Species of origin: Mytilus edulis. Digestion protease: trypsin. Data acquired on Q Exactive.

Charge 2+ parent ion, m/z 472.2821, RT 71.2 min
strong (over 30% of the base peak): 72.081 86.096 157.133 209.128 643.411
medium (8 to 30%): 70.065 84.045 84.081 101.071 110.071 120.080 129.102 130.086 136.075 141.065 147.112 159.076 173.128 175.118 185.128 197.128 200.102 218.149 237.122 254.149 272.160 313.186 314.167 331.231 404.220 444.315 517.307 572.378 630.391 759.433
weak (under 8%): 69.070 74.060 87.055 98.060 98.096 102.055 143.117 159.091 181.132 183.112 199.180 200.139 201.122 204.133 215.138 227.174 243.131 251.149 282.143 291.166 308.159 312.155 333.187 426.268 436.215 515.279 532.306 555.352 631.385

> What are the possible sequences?
ALEILASAR
Match probability: 0.99

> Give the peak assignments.
y1 +R at 175.12, y3 +SA at 333.19, y4 +A at 404.22, y5 +L at 517.31, y6 +I at 630.39, y7 +E at 759.43, b2 +AL at 185.13, b3 +E at 314.17, a2 at 157.13, internal-LAS-H2O at 254.15, internal-LAS at 272.16, Imm-E-H2O at 84.05, Imm-L/I at 86.10, Imm-E at 102.06

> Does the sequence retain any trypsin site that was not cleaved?
No missed sites.

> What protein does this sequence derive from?
Ethylmalonyl-CoA decarboxylase (MEDL_9186, A0A8S3QHA6), residues 77 to 85.